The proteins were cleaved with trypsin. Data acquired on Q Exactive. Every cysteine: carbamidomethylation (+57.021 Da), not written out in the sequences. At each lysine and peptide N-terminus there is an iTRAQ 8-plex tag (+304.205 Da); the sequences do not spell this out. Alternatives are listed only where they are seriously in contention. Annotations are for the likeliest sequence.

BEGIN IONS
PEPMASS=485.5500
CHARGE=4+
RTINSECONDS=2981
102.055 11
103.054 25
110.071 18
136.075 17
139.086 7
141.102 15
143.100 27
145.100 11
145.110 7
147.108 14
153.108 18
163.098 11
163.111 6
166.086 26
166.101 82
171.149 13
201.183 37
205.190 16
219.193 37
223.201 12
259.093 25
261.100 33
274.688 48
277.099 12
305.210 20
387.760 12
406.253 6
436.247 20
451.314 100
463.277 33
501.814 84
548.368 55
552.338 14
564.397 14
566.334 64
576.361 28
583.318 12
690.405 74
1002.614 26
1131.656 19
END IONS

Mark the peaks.
immonium E	102.06
y2++	274.69
whole tag	305.21
b4++	387.76
y1	451.31
b6++	501.81
y2	548.37
b7++	566.33
b6	1002.61
b7	1131.66

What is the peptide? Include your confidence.
RITVIDEIFPK, 99%